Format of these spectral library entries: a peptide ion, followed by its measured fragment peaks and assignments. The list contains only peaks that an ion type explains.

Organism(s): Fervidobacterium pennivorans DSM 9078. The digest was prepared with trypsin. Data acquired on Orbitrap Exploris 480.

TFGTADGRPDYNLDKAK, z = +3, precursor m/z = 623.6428
120.080   172 imm F, 129.102   291 y1-H2O, 136.075   44 imm Y, 147.113   85 y1, 218.150   111 y2, 221.128   999 a2, 244.129   42 internal DK, 249.123   163 b2,
306.145   39 b3, 346.245   75 y3, 638.835   82 y11++, 731.862   48 y13++, 782.388   57 y14++, 801.897   80 y15-H2O++, 802.403   113 y15-H2O++ iso1, 810.901   431 y15++,
851.469   47 y7, 1063.537   40 y9
Confidence: 0.99